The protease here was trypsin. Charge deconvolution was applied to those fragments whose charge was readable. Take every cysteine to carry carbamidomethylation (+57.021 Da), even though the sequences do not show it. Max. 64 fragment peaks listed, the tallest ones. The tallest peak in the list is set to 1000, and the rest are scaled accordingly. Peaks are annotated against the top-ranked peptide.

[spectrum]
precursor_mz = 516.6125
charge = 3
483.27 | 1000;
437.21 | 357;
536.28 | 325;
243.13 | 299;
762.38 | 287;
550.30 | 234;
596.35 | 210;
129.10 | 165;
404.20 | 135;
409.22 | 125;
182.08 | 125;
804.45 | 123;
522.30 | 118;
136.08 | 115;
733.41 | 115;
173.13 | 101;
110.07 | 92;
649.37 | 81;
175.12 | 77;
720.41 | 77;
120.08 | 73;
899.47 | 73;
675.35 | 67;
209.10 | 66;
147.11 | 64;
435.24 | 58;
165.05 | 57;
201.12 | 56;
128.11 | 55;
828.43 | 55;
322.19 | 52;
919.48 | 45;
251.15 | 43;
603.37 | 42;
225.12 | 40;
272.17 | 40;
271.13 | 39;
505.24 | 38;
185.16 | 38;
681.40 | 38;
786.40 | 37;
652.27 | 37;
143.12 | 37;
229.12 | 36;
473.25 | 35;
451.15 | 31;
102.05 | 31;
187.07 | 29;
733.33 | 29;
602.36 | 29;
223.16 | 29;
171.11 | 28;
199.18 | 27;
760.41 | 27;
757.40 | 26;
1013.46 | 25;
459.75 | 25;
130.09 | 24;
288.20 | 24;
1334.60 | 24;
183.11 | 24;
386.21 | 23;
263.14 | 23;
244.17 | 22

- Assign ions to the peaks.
  102.05 imm. E, 136.08 imm. Y, 175.12 y1, 183.11 b4-NH3++, 272.17 y2, 435.24 y3, 536.28 y4, 649.37 y5, 681.40 b7, 720.41 y6, 828.43 b8, 899.47 b9

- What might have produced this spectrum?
  VKGPLGEM[+15.9949]AITYPR
Certainty: 0.99

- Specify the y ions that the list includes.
  y1, y2, y3, y4, y5 and y6.

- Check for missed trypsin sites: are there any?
  1, after K2.

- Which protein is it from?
  Large ribosomal subunit protein uL6c (LOC104233730, A0A1U7X3N2, Nicotiana sylvestris), residues 73 to 86 (shared; other genes: 1).